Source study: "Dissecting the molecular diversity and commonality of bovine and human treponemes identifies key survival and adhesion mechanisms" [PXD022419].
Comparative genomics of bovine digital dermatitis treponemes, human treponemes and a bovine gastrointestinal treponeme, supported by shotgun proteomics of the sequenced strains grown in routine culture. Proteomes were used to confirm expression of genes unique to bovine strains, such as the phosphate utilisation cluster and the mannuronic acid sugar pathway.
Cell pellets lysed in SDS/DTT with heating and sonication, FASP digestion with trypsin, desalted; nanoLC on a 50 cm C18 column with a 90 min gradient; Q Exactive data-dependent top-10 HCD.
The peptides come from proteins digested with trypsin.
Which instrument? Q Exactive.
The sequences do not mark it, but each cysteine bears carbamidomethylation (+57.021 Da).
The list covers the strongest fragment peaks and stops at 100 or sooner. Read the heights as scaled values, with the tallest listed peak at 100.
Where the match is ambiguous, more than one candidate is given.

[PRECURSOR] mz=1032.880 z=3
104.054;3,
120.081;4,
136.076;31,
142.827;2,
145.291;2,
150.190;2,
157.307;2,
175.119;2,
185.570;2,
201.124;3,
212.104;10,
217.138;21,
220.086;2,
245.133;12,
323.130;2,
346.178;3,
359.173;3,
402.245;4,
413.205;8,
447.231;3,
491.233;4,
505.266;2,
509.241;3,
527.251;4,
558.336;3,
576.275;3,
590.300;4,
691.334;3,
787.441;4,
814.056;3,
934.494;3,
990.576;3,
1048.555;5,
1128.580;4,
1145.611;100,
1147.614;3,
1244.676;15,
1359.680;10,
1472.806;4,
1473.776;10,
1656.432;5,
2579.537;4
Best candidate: MIYTVTINPSLDYIIDVPNFQTGVLNR, probability 0.90
Modifications: none
Molecular formula: C141H222N34O42S
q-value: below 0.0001
Source protein: 1-phosphofructokinase (fruK, A0A0B7GSE7)
Protein positions: 1-27
Measured neutral mass: 3095.618 Da
Marked peaks:
| m/z | ion |
|---|---|
| 175.119 | y1 |
| 402.245 | y3 |
| 558.336 | y5 |
| 787.441 | y7 |
| 934.494 | y8 |
| 1048.555 | y9 |
| 1145.611 | y10 |
| 1244.676 | y11 |
| 1359.680 | y12 |
| 1472.806 | y13 |
| 245.133 | b2 |
| 509.241 | b4 |
| 1128.580 | y10-NH3 |
| 491.233 | b4-H2O |
| 590.300 | b5-H2O |
| 217.138 | a2 |
| 201.124 | int(TV) |
| 212.104 | int(NP) |
| 359.173 | int(PNF) |
| 413.205 | int(PSLD) |
| 505.266 | int(LDYI) |
| 104.054 | immonium M |
| 120.081 | immonium F |
| 136.076 | immonium Y |